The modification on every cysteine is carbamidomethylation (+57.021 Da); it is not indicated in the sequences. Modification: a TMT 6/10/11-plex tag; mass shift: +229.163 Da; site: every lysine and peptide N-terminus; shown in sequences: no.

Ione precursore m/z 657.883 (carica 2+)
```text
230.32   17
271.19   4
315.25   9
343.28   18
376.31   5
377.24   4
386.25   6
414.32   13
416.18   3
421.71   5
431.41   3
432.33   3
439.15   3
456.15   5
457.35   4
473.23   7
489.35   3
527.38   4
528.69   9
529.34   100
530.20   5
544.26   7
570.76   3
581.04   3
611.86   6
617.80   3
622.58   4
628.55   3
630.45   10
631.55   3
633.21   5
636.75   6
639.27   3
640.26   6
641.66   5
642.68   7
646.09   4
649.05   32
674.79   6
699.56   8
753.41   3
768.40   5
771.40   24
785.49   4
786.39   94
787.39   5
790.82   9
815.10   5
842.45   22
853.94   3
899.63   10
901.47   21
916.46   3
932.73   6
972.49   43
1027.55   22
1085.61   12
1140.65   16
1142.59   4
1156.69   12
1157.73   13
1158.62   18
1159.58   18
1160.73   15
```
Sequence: LADELAGQLR
Posterior probability: 99%
Competing matches: none
Modified residues: only the fixed ones; Formula: C54[13C]4H100N15[15N]O18; Matched intensity: 66%; Backbone bonds with an ion: 8 of 9; From protein: Leucine-rich repeat-containing protein 16 (PAPYR_6474, A0ABQ8UF81)
Ions assigned:
y2-NH3	271.19
a1	315.25
b1	343.28
a2	386.25
b2	414.32
y3	416.18
y4-NH3	456.15
y4	473.23
y5-NH3	527.38
b3	529.34
b3 isotope	530.20
y5	544.26
a4	630.45
parent-H2O^2	649.05
b5-H2O	753.41
y7-H2O	768.40
b5	771.40
y7	786.39
y7 isotope	787.39
b6	842.45
b7	899.63
y8	901.47
y9	972.49
b8	1027.55
b9	1140.65

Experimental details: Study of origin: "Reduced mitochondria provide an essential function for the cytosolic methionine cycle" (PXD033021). Organism: Paratrimastix pyriformis. Recorded for this sample: material: cells; tmt channels: differential centrifugation subcellular fractions (LOPIT). Digested with trypsin. MS instrument: Orbitrap Fusion | fragmentation: CID. MS2 resolution: low (0.5 m/z tolerance).